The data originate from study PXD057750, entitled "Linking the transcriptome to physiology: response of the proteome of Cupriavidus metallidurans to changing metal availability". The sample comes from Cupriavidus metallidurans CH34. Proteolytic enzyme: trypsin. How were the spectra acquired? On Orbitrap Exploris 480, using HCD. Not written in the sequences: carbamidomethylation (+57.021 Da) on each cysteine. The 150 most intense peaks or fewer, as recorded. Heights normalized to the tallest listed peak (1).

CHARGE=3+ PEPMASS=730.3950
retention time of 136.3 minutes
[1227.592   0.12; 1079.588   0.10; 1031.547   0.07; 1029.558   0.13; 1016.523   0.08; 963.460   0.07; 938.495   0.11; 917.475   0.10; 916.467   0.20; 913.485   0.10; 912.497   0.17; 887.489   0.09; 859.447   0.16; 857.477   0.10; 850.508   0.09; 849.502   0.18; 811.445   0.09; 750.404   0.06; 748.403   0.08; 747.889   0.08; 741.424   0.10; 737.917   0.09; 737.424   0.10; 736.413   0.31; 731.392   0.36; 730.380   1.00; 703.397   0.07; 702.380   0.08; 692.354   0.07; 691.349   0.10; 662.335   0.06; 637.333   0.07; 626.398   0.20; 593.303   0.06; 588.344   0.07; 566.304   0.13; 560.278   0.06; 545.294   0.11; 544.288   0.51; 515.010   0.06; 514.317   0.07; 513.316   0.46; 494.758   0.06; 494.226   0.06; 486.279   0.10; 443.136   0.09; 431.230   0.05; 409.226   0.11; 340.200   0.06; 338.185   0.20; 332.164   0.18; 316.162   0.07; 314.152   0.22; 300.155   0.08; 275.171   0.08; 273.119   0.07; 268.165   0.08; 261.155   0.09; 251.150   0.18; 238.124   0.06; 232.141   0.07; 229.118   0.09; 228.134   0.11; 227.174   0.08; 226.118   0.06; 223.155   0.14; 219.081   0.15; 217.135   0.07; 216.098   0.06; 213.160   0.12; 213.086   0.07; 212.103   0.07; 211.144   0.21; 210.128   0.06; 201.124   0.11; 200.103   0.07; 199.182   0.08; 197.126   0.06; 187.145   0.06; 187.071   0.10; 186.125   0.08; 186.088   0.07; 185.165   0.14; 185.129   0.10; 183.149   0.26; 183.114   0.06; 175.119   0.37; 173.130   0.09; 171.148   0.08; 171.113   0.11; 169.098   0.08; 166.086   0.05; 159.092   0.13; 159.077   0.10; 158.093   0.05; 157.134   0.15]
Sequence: HIPFALGLIDAEGNDLPLQR
Confidence: 0.99
Theoretical neutral mass: 2188.1641 Da | Precursor mass error: -0.4 ppm | Matched intensity: 23% | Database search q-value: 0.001 | Taxon: Cupriavidus metallidurans | Neutral mass: 2188.163 Da | Cleavage: one end was not made by the enzyme | Residues the ladder does not order: H1-I2, P3-A5, D10-E12, G13-N14, P17-Q19
Fragment assignments:
- 158.093: y1-17
- 175.119: y1
- 223.155: a2
- 251.150: b2
- 300.155: int. IDA
- 340.200: b6^2
- 513.316: y4
- 514.317: y4 M+1
- 566.304: b5
- 626.398: y5
- 662.335: y12-17^2
- 736.413: b7
- 741.424: y6
- 849.502: b8
- 850.508: b8 M+1
- 912.497: y8
- 1227.592: y11